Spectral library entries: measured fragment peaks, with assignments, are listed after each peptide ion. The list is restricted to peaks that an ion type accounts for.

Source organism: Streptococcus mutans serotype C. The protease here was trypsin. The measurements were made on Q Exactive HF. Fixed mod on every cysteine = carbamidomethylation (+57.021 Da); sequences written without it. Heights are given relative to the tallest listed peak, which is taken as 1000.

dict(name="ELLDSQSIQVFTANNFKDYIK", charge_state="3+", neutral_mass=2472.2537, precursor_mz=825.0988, x=[1587.787, 1570.759, 1460.749, 1459.735, 1360.683, 1344.648, 1213.611, 1196.604, 1112.567, 1041.526, 927.480, 794.402, 786.398, 785.893, 666.381, 423.259, 418.151, 407.228, 338.205, 331.125, 329.181, 313.111, 311.170, 260.197, 243.133, 242.148, 229.118, 228.135, 225.122, 216.098, 215.138, 203.066, 201.123, 200.138, 198.087, 183.112, 173.127], I=[154, 60, 210, 175, 412, 50, 311, 56, 172, 132, 44, 53, 48, 41, 65, 50, 56, 57, 107, 55, 140, 44, 46, 59, 401, 108, 191, 55, 145, 151, 1000, 48, 138, 49, 40, 122, 52], assignment=["y13", "y13-NH3", "y12 isotope", "y12", "y11", "b12-NH3", "y10", "y10-NH3", "y9", "y8", "y7", "y13^2+", "y13-NH3^2+ isotope", "y13-NH3^2+", "y5", "y3", "internal-DSQS", "y6^2+", "b3-H2O", "internal-DSQ", "internal-QSI", "internal-DSQ-H2O", "internal-QSI-H2O", "y2", "b2", "internal-IQ", "internal-LD", "internal-QV", "b2-H2O", "internal-SQ", "a2", "internal-DS", "internal-SI", "internal-QV-CO", "internal-SQ-H2O", "internal-SI-H2O", "internal-SI-CO"])
Assignment confidence: 0.90

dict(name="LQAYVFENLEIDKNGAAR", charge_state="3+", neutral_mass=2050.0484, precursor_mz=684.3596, x=[1476.726, 1329.656, 1200.627, 1183.610, 1086.587, 973.510, 844.458, 788.405, 738.872, 731.377, 665.344, 616.350, 376.183, 334.175, 313.187, 277.117, 242.150, 235.107, 225.122, 207.113, 175.119], I=[533, 439, 571, 146, 373, 856, 640, 431, 401, 540, 232, 586, 167, 164, 504, 159, 1000, 711, 218, 175, 500], assignment=["y13", "y12", "y11", "y11-NH3", "y10", "y9", "y8", "y14^2+", "y13^2+", "y7", "y12^2+", "y6", "internal-VFE", "internal-AYV", "b3", "internal-FE", "b2", "internal-AY", "b2-NH3", "internal-AY-CO", "y1"])
Assignment confidence: 0.99

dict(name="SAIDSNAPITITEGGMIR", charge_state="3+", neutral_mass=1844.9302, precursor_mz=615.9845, x=[1187.638, 977.504, 959.497, 876.461, 763.375, 662.327, 659.299, 642.270, 533.287, 476.265, 388.146, 288.205, 272.160, 254.152, 244.092, 229.118, 215.139, 211.143, 201.124, 187.144, 187.071, 183.150, 175.119, 169.097, 169.061, 159.077, 131.082], I=[185, 288, 58, 241, 1000, 455, 262, 64, 605, 75, 53, 54, 50, 41, 42, 81, 56, 44, 61, 179, 61, 166, 462, 41, 52, 206, 134], assignment=["y11", "y9", "y9-H2O", "y8", "y7", "y6", "b7", "b7-NH3", "y5", "y4", "internal-DSNA", "y2", "b3", "b3-H2O", "internal-EGG", "internal-ID", "internal-IT", "internal-PI", "internal-ID-CO", "internal-IT-CO", "internal-EG", "internal-PI-CO", "y1", "internal-AP", "internal-EG-H2O", "b2", "a2"])
Assignment confidence: 0.99